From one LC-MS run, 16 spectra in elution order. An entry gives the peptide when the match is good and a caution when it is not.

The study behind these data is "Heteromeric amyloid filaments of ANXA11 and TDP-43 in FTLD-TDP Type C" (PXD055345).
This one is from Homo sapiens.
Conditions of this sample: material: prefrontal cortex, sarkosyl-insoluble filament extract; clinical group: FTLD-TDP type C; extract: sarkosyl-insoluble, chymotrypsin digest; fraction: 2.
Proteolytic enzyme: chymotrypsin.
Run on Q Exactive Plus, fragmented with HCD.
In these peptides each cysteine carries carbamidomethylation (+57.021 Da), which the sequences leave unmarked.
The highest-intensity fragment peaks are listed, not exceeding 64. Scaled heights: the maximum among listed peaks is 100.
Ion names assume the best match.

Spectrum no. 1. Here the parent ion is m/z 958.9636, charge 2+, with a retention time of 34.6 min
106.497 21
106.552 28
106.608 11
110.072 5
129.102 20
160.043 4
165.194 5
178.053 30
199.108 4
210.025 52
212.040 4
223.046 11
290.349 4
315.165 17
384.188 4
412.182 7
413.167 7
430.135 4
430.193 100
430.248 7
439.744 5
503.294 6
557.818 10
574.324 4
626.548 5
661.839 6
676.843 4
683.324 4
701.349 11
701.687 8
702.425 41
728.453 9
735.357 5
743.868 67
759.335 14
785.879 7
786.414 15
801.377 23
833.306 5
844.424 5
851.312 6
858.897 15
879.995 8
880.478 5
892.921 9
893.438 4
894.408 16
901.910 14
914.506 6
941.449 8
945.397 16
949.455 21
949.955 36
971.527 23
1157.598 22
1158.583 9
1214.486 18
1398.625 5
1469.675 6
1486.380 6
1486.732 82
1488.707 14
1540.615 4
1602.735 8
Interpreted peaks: y4 503.294; y5 +A 574.324; y6 +K 702.425; y8 +PD 914.506; y9 +G 971.527; y11 +GE 1157.598; y14 +PTM 1486.732; y14²⁺ 743.868; y15²⁺ +D 801.377; y16²⁺ +D 858.897; y17²⁺ +A 894.408; b3 +KAD 315.165; b4 +D 430.193; b7 +PTM 759.335; b9 +GE 945.397; b17²⁺ 892.921; y14-NH3²⁺ 735.357; b4-H2O 412.182; b4-NH3 413.167; precursor-H2O²⁺ 949.455; precursor-NH3²⁺ 949.955; internal-PT 199.108
Top candidate: KADDPTMGEGPDKARSQL picked at isotope +1 (99%)

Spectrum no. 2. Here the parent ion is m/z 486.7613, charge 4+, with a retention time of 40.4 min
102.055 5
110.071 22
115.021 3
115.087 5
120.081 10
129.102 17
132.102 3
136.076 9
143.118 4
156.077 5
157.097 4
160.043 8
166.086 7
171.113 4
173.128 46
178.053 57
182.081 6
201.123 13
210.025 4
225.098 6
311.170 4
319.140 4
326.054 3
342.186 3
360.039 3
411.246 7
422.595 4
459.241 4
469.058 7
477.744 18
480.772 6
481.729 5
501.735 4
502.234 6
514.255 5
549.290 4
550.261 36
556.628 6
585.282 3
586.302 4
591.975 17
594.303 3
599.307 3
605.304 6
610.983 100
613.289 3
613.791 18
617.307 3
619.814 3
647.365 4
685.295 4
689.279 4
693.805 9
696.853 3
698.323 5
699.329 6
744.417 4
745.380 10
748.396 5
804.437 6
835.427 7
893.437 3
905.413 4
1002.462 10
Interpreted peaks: y1 +Y 182.081; y6 594.303; y8 +PI 804.437; y9²⁺ +R 480.772; y11²⁺ +YD 619.814; y13²⁺ +GP 696.853; y14²⁺ +P 745.380; y15³⁺ +R 549.290; y16³⁺ +Q 591.975; y17³⁺ +G 610.983; b2 +LG 171.113; a2 143.118; internal-GQR 342.186; imm(Y) 136.076
Top candidate: LGQRPGPYDRPIGGR(me2)GGY (80%)

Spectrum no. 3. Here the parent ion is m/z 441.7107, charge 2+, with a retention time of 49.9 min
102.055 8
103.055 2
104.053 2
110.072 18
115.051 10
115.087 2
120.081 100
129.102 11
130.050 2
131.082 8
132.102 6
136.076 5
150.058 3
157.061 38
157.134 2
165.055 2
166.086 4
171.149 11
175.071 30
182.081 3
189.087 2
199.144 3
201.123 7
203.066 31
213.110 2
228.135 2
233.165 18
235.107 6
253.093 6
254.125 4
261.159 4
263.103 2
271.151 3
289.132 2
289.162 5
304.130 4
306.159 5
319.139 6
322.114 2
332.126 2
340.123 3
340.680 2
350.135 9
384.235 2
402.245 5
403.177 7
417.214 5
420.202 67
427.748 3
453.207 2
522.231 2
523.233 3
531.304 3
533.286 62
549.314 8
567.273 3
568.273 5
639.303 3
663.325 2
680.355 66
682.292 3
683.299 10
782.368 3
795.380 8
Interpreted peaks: y1 +M 150.058; y2 +R 306.159; y3 +N 420.202; y4 +I 533.286; y5 +F 680.355; y5²⁺ 340.680; y6 +D 795.380; b2 +SD 203.066; b3 +F 350.135; y2-NH3 289.132; y3-NH3 403.177; y5-NH3 663.325; b3-H2O 332.126; a2 175.071; internal-IN 228.135; internal-FI-CO 233.165; internal-DF-CO 235.107; internal-FI 261.159; internal-DF 263.103; internal-NR 271.151; internal-INR 384.235; internal-FINR 531.304; imm(M) 104.053; imm(F) 120.081
Top candidate: SDFINRM (99%)

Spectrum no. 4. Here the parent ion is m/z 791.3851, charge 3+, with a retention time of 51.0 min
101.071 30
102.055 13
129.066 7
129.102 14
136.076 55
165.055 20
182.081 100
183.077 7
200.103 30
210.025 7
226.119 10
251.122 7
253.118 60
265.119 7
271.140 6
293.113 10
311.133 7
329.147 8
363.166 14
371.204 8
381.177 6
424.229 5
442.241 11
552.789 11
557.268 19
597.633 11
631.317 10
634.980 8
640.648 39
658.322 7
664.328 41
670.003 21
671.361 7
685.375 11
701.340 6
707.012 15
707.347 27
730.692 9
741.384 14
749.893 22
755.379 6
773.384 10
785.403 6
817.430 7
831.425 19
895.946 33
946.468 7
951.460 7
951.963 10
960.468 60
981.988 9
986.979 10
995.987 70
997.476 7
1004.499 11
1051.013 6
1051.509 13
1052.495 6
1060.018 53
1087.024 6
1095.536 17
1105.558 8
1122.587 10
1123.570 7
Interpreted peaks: y1 +Y 182.081; y2 +A 253.118; y3 +Q 381.177; b2 +AG 129.066; b4 +NK 371.204; b5 +A 442.241; b6 +D 557.268; b8 +LA 741.384; b13²⁺ 685.375; b14²⁺ +E 749.893; b15²⁺ +Y 831.425; b16²⁺ +E 895.946; b17²⁺ +E 960.468; b18²⁺ +A 995.987; b19²⁺ +Q 1060.018; b20²⁺ +A 1095.536; y3-H2O 363.166; b5-H2O 424.229; b17-H2O²⁺ 951.460; b17-NH3²⁺ 951.963; b18-H2O²⁺ 986.979; b19-H2O²⁺ 1051.013; b19-NH3²⁺ 1051.509; b20-NH3²⁺ 1087.024; a2 101.071; internal-AQ 200.103; internal-EY-CO 265.119; internal-AQA 271.140; internal-EY 293.113; internal-EAQ-H2O 311.133; internal-EAQ 329.147; imm(E) 102.055; imm(Y) 136.076
Top candidate: AGNKADLANKRMVEYEEAQAY picked at isotope +1 (99%)

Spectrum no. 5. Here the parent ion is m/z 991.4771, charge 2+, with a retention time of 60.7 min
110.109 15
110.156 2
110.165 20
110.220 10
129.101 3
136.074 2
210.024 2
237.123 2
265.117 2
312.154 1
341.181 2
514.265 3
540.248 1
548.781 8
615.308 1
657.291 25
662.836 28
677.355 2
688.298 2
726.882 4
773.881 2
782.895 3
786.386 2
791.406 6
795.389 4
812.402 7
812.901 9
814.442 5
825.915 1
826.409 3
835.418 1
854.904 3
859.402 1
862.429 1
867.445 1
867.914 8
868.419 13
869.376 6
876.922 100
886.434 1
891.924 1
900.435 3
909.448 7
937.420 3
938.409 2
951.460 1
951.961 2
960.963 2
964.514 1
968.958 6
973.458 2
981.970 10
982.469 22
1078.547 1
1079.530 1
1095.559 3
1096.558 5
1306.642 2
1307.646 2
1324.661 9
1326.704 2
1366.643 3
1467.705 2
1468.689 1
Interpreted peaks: y5 657.291; y7 +PD 869.376; y11 1366.643; y12 +T 1467.705; y13²⁺ +R 812.402; y14²⁺ +E 876.922; b4 514.265; b5 +T 615.308; b11 1324.661; b11²⁺ 662.836; b12²⁺ +K 726.882; b13²⁺ +E 791.406; b15²⁺ +SM 900.435; y14-H2O²⁺ 867.914; y14-NH3²⁺ 868.419; b8-NH3 964.514; b9-NH3 1095.559; b11-H2O 1306.642; b11-NH3 1307.646; b13-NH3²⁺ 782.895; b14-H2O²⁺ 825.915; b14-NH3²⁺ 826.409; b15-NH3²⁺ 891.924; precursor-H2O²⁺ 981.970; precursor-NH3²⁺ 982.469; internal-PDK 341.181; internal-PDKESM 688.298; imm(Y) 136.074; y13²⁺ iso1 812.901; b9-NH3 iso1 1096.558
Top candidate: LDERTPRLMPDKESMY picked at isotope +1 (99%)

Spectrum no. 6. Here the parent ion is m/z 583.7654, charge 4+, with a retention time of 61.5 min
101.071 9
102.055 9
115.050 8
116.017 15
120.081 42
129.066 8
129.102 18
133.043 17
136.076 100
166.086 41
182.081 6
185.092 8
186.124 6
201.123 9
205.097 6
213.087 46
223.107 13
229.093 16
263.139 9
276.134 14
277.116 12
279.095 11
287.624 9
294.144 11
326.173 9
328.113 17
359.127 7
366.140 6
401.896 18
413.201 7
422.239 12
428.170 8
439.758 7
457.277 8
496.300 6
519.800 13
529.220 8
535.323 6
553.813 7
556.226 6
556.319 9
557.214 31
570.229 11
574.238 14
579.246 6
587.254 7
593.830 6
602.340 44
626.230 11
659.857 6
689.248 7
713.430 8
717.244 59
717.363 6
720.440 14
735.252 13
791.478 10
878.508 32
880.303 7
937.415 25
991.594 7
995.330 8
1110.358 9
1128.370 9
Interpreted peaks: y1 +F 166.086; y2 +Q 294.144; y3 +K 422.239; y4 +I 535.323; y6 +GK 720.440; y7 +A 791.478; y8 +S 878.508; y8²⁺ 439.758; y9 +I 991.594; y9²⁺ 496.300; y10²⁺ +D 553.813; y11²⁺ +P 602.340; y11³⁺ 401.896; y12²⁺ +D 659.857; y13²⁺ +D 717.363; b5 735.252; b8 +YDD 1128.370; y2-H2O 276.134; y2-NH3 277.116; y11-NH3²⁺ 593.830; b3-H2O 428.170; b4-H2O 557.214; b5-H2O 717.244; b5-H2O²⁺ 359.127; b6-H2O 880.303; b7-H2O 995.330; b8-H2O 1110.358; a1 102.055; internal-AG 129.066; internal-DP-CO 185.092; internal-GK 186.124; internal-IS 201.123; internal-DP 213.087; internal-YD 279.095; internal-PDI 326.173; internal-DDP 328.113; internal-PDIS 413.201; imm(Q) 101.071; imm(F) 120.081; imm(C(cam)) 133.043; imm(Y) 136.076
Top candidate: ECRECYDDPDISAGKIKQF picked at isotope +1 (99%)

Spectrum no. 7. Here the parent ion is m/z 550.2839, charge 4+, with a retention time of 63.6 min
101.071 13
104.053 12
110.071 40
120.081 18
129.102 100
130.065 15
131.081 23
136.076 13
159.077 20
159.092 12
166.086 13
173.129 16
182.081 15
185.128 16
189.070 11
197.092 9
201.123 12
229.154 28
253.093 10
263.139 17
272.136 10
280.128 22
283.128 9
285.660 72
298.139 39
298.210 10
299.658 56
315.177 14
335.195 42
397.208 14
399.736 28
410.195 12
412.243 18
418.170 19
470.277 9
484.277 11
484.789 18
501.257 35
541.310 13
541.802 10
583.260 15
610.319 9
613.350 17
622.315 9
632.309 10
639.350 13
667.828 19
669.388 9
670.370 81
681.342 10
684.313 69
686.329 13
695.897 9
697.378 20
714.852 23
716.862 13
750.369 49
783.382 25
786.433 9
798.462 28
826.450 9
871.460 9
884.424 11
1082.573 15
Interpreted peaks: y1 +F 166.086; y3 +HD 418.170; y10²⁺ 622.315; y12²⁺ +GQ 714.852; y13²⁺ +A 750.369; b2 +SA 159.077; b3 +R 315.177; b4 +W 501.257; b5²⁺ +P 299.658; b6 +V 697.378; a2 131.081; imm(Q) 101.071; imm(H) 110.071; imm(F) 120.081; imm(W) 159.092
Top candidate: SARWPVAGQIRATQQQHDF picked at isotope +2 (99%)

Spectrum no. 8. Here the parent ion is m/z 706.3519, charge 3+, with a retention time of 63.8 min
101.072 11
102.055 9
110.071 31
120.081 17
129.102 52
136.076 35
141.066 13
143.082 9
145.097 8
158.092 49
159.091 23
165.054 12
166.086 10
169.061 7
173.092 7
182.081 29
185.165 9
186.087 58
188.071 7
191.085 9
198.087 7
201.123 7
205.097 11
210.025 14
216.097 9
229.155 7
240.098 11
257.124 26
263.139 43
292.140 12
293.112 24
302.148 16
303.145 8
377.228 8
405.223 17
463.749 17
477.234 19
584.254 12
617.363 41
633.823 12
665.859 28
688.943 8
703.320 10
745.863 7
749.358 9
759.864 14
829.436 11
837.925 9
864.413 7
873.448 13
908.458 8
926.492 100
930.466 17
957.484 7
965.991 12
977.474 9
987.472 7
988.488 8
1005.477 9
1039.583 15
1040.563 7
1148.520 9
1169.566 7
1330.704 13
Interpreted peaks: y5 617.363; y7 +PD 829.436; y8 +P 926.492; y8²⁺ 463.749; y9 +L 1039.583; y12 +PGH 1330.704; y12²⁺ 665.859; y15²⁺ +TQD 837.925; y16²⁺ +A 873.448; y17²⁺ +N 930.466; y18²⁺ +A 965.991; b2 +NA 186.087; b3 +A 257.124; y18-NH3²⁺ 957.484; b2-NH3 169.061; b3-NH3 240.098; a2 158.092; internal-AA 143.082; internal-AT-CO 145.097; internal-AT 173.092; internal-PGH 292.140; internal-PGHL 405.223; imm(Q) 101.072; imm(E) 102.055; imm(H) 110.071
Top candidate: NAANATQDPGHLPPDVRETL picked at isotope +1 (90%)

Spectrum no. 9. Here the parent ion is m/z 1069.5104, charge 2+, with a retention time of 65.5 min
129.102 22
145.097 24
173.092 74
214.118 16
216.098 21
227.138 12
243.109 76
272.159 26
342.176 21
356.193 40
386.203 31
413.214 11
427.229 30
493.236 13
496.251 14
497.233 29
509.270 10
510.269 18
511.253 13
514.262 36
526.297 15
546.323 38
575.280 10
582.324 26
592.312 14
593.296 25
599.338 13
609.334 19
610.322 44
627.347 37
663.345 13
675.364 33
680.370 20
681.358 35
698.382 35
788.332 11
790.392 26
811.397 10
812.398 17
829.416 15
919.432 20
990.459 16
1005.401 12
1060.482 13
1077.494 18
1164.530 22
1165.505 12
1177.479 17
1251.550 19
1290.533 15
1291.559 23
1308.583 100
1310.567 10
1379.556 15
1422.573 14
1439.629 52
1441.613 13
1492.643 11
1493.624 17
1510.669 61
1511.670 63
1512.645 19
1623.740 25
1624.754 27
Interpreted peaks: y5 546.323; y6 +E 675.364; y7 +D 790.392; y8 +E 919.432; y9 +A 990.459; y10 +S 1077.494; y11 +S 1164.530; y12 +S 1251.550; y13 +G 1308.583; y14 +M 1439.629; y15 +A 1510.669; y16 +L 1623.740; b2 +TA 173.092; b3 +V 272.159; b4 +N 386.203; b5 +Q 514.262; b6 +L 627.347; b7 +A 698.382; b8 +M 829.416; y13-NH3 1291.559; y15-H2O 1492.643; y15-NH3 1493.624; b5-H2O 496.251; b5-NH3 497.233; b6-H2O 609.334; b6-NH3 610.322; b7-H2O 680.370; b7-NH3 681.358; b8-H2O 811.397; b8-NH3 812.398; a2 145.097; precursor-NH3²⁺ 1060.482; internal-VN 214.118; internal-NT 216.098; internal-NQ 243.109; internal-VNQ 342.176; internal-NQL 356.193; internal-AVNQ 413.214; internal-NQLA 427.229; y15 iso1 1511.670; y16 iso1 1624.754
Top candidate: TAVNQLAMGSSSAEDEKNTAL picked at isotope +1 (99%)

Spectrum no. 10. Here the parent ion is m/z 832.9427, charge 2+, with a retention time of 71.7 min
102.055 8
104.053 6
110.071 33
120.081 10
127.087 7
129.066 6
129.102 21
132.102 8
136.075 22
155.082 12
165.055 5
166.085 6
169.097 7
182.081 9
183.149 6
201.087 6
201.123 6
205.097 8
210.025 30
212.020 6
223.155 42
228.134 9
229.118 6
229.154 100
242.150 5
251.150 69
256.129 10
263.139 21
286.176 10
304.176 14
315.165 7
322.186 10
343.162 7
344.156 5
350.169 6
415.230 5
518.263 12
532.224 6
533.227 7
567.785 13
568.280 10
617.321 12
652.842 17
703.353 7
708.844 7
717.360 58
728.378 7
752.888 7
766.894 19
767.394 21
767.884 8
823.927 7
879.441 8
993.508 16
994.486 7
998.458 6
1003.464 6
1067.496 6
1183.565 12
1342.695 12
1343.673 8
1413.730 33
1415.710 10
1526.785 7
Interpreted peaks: y1 +L 132.102; y12 1342.695; y13 +A 1413.730; b2 +HL 251.150; b3 +A 322.186; b10²⁺ 567.785; b11²⁺ +V 617.321; b12²⁺ +A 652.842; b13²⁺ +E 717.360; b14²⁺ +V 766.894; b3-H2O 304.176; b13-H2O 1415.710; b13-NH3²⁺ 708.844; a2 223.155; precursor-NH3²⁺ 823.927; internal-AE 201.087; internal-EV-CO 201.123; internal-EV 229.118; imm(E) 102.055; imm(H) 110.071; b14²⁺ iso1 767.394
Top candidate: HLAAQEDRVNVAEVL picked at isotope +1 (99%)

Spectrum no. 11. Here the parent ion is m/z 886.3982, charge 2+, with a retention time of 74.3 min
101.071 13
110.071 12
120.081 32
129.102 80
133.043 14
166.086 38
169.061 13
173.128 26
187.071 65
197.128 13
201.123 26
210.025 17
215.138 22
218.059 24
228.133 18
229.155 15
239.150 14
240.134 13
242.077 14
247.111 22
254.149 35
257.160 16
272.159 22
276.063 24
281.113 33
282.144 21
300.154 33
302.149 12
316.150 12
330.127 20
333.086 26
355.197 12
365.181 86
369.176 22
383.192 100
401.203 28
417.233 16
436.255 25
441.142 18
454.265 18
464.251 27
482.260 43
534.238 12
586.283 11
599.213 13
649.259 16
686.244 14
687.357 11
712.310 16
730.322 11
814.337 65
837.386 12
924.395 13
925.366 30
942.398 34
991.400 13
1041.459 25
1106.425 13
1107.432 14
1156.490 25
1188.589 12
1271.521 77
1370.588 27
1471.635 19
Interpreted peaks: y1 +F 166.086; y2 +D 281.113; y3 +C 441.142; y5 +TG 599.213; y6 +S 686.244; y7 +K 814.337; y8 +Q 942.398; y9 +V 1041.459; y10 +D 1156.490; y11 +D 1271.521; y12 +V 1370.588; y13 +T 1471.635; b2 +EG 187.071; b3 +L 300.154; b4 +T 401.203; b7 +VDD 730.322; y8-H2O 924.395; y8-NH3 925.366; b2-H2O 169.061; b3-H2O 282.144; b4-H2O 383.192; b5-H2O 482.260; b7-H2O 712.310; a3 272.159; internal-TV-CO 173.128; internal-LT-H2O 197.128; internal-TV 201.123; internal-LT 215.138; internal-GC 218.059; internal-VQ 228.133; internal-QK 257.160; internal-CD 276.063; internal-TVD 316.150; internal-VDD 330.127; internal-GCD 333.086; imm(Q) 101.071; imm(F) 120.081; imm(C(cam)) 133.043
Top candidate: EGLTVDDVQKSTGCDF picked at isotope +1 (99%)

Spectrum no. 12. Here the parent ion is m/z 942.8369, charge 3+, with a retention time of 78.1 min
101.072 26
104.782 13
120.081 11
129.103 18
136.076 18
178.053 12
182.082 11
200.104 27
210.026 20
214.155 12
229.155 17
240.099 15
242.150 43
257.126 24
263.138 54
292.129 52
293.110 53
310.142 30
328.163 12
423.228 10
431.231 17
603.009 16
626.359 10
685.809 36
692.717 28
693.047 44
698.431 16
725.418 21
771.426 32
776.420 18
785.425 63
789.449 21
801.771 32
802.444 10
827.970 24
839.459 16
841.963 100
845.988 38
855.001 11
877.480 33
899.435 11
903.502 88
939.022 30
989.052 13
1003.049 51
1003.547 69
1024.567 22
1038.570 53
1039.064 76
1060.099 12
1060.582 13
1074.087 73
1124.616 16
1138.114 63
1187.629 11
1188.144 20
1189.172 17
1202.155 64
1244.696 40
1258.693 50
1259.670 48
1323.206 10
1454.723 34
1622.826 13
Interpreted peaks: y1 +Y 182.082; y2 +Q 310.142; y3 +L 423.228; b12²⁺ 725.418; b13²⁺ +Q 789.449; b14²⁺ +L 845.988; b15²⁺ +D 903.502; b16²⁺ +A 939.022; b17²⁺ +Q 1003.049; b18²⁺ +A 1038.570; b19²⁺ +A 1074.087; b20²⁺ +Q 1138.114; b21²⁺ +Q 1202.155; b22²⁺ +L 1258.693; y2-H2O 292.129; y2-NH3 293.110; internal-AQQ 328.163; imm(Q) 101.072; imm(Y) 136.076; b17²⁺ iso1 1003.547; b18²⁺ iso1 1039.064
Top candidate: LRITPTQQQRQVQLDAQAAQQLQY picked at isotope +1 (99%)

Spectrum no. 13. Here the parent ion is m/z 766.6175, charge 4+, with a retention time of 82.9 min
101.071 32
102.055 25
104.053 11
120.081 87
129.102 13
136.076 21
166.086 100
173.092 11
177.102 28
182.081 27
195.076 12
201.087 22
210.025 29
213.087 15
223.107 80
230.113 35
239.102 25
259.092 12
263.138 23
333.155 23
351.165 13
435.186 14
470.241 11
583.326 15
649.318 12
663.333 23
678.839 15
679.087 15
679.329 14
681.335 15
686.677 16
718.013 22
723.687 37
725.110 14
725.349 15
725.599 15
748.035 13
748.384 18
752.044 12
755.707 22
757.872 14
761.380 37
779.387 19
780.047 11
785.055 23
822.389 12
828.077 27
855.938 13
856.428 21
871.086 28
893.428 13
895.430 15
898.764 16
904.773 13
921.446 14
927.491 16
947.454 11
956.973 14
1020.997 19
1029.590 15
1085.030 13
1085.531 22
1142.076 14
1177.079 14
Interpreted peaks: y1 +F 166.086; y2 +G 223.107; y3 +Q 351.165; b11²⁺ 663.333; b14²⁺ +KEQ 855.938; b15²⁺ +M 921.446; b16²⁺ +A 956.973; b17²⁺ +Q 1020.997; b18²⁺ +Q 1085.030; b18³⁺ 723.687; b19³⁺ +L 761.380; b20²⁺ +A 1177.079; b20³⁺ 785.055; b21³⁺ +E 828.077; b22³⁺ +E 871.086; b23³⁺ +T 904.773; b24³⁺ +Q 947.454; y3-H2O 333.155; y4-NH3 435.186; internal-AE-CO 173.092; internal-AE 201.087; internal-TQ 230.113; internal-EE 259.092; imm(Q) 101.071; imm(E) 102.055; imm(M) 104.053; imm(F) 120.081; b18²⁺ iso1 1085.531
Top candidate: AQEQARRLQEDKEQMAQQLAEETQGF picked at isotope +1 (80%) / AQEQARRLQEDKEQMAQQLAEETQ(deam)GF (10%) / AQEQARRLQEDKEQMAQQ(deam)LAEETQGF (5%)
The 1 Da shift has two readings: isotope or deamidation.

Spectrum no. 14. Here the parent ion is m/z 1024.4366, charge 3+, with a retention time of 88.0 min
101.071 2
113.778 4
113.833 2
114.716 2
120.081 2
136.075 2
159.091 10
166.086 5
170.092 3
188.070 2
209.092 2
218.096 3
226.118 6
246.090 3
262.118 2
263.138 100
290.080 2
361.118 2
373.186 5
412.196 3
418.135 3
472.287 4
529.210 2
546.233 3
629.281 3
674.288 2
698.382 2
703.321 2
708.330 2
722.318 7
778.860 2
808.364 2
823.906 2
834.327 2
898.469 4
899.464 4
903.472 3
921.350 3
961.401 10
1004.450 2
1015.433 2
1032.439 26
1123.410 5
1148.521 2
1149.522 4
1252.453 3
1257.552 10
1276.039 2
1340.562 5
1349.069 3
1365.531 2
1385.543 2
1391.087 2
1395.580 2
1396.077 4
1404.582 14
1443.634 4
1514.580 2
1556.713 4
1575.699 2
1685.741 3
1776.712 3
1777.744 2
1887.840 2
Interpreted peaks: y1 +F 166.086; y2 +P 263.138; y6 808.364; y11 1385.543; y12 +E 1514.580; b2 +NM 246.090; b3 +D 361.118; b6 +VSR 703.321; b8 +EE 961.401; b9 +A 1032.439; b11 +PQ 1257.552; b11²⁺ 629.281; b12 +W 1443.634; b12²⁺ 722.318; b13 +L 1556.713; b13²⁺ 778.860; b14 +E 1685.741; b21²⁺ 1276.039; b22²⁺ +E 1340.562; b23²⁺ +Q 1404.582; y3-H2O 373.186; b5-H2O 529.210; b23-H2O²⁺ 1395.580; b23-NH3²⁺ 1396.077; a2 218.096; a9 1004.450; internal-PQ 226.118; internal-CE 290.080; internal-PQW 412.196; internal-CEQ 418.135; internal-QKCE 546.233; imm(Q) 101.071; imm(F) 120.081; imm(W) 159.091
Top candidate: NMDVSREEAPQWLESDSCQKCEQPF picked at isotope +1 (99%)

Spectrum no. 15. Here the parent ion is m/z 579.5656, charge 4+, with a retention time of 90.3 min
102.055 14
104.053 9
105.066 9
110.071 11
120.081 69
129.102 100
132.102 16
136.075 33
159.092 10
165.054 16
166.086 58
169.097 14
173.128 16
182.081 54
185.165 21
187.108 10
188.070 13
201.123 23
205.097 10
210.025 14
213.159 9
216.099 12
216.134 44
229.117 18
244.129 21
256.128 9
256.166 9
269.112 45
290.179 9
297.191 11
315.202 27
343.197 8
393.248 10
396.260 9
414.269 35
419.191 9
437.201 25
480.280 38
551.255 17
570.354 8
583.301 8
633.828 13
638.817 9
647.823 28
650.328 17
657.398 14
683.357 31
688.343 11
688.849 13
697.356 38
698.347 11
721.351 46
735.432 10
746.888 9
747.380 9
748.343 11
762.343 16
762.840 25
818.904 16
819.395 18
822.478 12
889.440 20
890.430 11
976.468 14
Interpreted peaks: y1 +F 166.086; y3 +KV 393.248; y4 +S 480.280; y5²⁺ +V 290.179; y7 +GV 735.432; y8 +S 822.478; b2 +VE 229.117; b5 +NAH 551.255; b6 +V 650.328; b12²⁺ 583.301; b13²⁺ +E 647.823; b14²⁺ +V 697.356; b15²⁺ +V 746.888; b9-NH3 889.440; b13-H2O²⁺ 638.817; b14-H2O²⁺ 688.343; b14-NH3²⁺ 688.849; a2 201.123; internal-VSG 244.129; internal-GVV 256.166; internal-VSK-H2O 297.191; internal-VSK 315.202; internal-VVSG 343.197; internal-VVSK 414.269; imm(E) 102.055; imm(H) 110.071; imm(F) 120.081
Top candidate: VENAHVAGKTTGEVVSGVVSKVF picked at isotope +1 (99%)

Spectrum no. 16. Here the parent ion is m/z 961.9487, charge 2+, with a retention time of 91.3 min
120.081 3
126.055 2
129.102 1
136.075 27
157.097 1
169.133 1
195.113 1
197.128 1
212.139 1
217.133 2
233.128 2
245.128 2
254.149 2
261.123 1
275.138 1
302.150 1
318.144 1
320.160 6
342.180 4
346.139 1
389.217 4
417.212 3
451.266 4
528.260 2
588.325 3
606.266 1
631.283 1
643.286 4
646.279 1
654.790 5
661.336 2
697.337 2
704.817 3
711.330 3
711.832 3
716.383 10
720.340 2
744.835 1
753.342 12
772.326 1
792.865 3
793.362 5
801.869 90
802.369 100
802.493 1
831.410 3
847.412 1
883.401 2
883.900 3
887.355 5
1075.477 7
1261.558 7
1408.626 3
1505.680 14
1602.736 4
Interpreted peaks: y3 +RLY 451.266; y4 +H 588.325; y5 +Q 716.383; y6 +D 831.410; y8 +DE 1075.477; y9 +W 1261.558; y9²⁺ 631.283; y10 +F 1408.626; y10²⁺ 704.817; y11 +P 1505.680; y11²⁺ 753.342; y12 +P 1602.736; y12²⁺ 801.869; y13²⁺ +Y 883.401; b2 +VG 157.097; b3 +Y 320.160; b4 +P 417.212; b6 +PF 661.336; b7 +W 847.412; y11-NH3²⁺ 744.835; y12-H2O²⁺ 792.865; y12-NH3²⁺ 793.362; b3-H2O 302.150; a2 129.102; a4 389.217; internal-PP 195.113; internal-PF-CO 217.133; internal-YP-CO 233.128; internal-PF 245.128; internal-YP 261.123; internal-GYP 318.144; internal-PPF 342.180; internal-PPFW 528.260; internal-PPFWD 643.286; internal-PPFWDE 772.326; imm(F) 120.081; imm(Y) 136.075; y12²⁺ iso1 802.369; y13²⁺ iso1 883.900
Top candidate: VGYPPFWDEDQHRLY picked at isotope +1 (99%)